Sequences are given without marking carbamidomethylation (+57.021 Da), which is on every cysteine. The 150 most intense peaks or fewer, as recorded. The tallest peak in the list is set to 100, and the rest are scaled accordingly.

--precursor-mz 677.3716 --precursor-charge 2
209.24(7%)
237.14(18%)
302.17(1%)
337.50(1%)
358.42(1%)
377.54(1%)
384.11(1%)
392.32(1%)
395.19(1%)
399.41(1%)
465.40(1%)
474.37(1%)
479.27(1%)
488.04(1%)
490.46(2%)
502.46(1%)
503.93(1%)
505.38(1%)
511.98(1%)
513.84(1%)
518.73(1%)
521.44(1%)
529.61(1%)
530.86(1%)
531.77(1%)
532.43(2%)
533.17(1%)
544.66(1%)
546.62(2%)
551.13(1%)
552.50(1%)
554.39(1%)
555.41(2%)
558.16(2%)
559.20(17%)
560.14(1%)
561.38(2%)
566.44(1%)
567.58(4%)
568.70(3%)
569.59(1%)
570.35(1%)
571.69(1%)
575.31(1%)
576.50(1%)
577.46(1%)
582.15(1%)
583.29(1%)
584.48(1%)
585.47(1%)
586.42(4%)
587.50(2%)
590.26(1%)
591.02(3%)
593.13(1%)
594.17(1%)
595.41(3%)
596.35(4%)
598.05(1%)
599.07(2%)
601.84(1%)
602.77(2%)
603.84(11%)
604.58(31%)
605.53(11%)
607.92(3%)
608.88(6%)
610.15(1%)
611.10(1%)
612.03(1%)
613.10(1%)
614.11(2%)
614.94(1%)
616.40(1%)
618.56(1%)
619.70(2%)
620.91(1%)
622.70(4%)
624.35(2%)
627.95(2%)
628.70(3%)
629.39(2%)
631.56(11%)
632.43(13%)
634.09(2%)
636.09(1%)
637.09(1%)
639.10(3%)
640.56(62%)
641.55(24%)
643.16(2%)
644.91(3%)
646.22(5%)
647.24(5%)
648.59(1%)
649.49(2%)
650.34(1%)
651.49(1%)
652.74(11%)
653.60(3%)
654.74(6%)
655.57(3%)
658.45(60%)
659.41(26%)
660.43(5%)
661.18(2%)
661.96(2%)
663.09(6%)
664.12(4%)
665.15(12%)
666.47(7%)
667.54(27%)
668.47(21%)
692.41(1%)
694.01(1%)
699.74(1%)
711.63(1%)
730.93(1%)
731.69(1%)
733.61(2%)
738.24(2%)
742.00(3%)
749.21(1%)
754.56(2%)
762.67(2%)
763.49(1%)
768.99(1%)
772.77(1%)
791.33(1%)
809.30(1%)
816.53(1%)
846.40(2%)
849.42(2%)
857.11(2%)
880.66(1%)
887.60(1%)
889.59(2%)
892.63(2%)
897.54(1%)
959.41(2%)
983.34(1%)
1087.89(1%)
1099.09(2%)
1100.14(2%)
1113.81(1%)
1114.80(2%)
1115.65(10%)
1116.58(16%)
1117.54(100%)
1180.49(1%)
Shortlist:
- HVPGGGNVQIQNK[+6.0201] (strong, 95%)
PTMs: a heavy SILAC label on K13
Formula: C51[13C]6H94N20O18
Monoisotopic mass: 1352.7256 Da
Error: +2.2 ppm
Matched intensity: 21%
Bond coverage: 2 of 12
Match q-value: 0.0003
Organism: Mus musculus
Annotation:
1117.54 → y11
559.20 → y11++
608.88 → y12++
237.14 → b2
889.59 → y8-NH3
209.24 → a2

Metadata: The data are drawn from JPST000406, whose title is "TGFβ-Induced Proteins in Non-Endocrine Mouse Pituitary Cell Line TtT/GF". The biological material was derived from Mus musculus. The sample: strain: TtT/GF; material: cultured cells; silac mix: vehicle (light) and TGFβ (heavy); fraction: fraction 21. Digestion enzyme: trypsin. The spectra were recorded on LTQ Orbitrap. The fragment scans are low resolution (about ±0.5 m/z).